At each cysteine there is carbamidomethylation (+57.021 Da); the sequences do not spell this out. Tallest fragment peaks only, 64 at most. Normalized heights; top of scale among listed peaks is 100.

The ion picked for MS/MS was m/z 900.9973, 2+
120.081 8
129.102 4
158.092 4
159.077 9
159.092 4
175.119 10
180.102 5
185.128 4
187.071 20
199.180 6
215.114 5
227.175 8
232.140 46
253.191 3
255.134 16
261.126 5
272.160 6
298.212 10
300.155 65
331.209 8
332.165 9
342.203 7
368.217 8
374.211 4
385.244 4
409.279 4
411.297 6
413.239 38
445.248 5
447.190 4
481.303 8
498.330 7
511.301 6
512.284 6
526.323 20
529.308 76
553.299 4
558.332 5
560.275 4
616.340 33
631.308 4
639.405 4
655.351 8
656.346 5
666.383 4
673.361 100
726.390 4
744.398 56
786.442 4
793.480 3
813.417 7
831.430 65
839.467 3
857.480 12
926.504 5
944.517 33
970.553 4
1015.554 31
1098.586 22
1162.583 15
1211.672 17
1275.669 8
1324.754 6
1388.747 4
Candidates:
#1 DALLLLM(+15.99)ALSAGSPTVGR (prob. 0.99)
Modifications: oxidation on M7 | Elemental formula: C78H137N21O25S | Explained intensity: 89% | Source protein: FHF complex subunit HOOK-interacting protein 1B (FHIP1B, Q8N612) | Observed mass: 1799.980 Da | Stretches of unproven order: D1-A2, P14-T15
Fragment assignments: y1 175.119, y2 232.140, y3 331.209, y5 529.308, y6 616.340, y7 673.361, y8 744.398, y9 831.430, y10 944.517, y11 1015.554, y12 1162.583, y13 1275.669, y14 1388.747, b2 187.071, b3 300.155, b4 413.239, b5 526.323, b6 639.405, b7 786.442, b8 857.480, y1-NH3 158.092, y2-NH3 215.114, y5-H2O 511.301, y5-NH3 512.284, y7-H2O 655.351, y8-H2O 726.390, y9-H2O 813.417, y10-H2O 926.504, y12-CH4SO 1098.586, y13-CH4SO 1211.672, y14-CH4SO 1324.754, b8-CH4SO 793.480, b8-H2O 839.467, a2 159.077, a3 272.160, a4 385.244, a5 498.330, int. AL 185.128, int. LL-CO 199.180, int. LL 227.175, int. LM(+15.99) 261.126, int. ALL 298.212, int. LM(+15.99)A 332.165, int. LLM(+15.99) 374.211, int. ALLL 411.297, int. LLM(+15.99)A 445.248

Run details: Taxon: Homo sapiens. Proteins were cut into peptides with trypsin. Tandem mass spectra were obtained by HCD.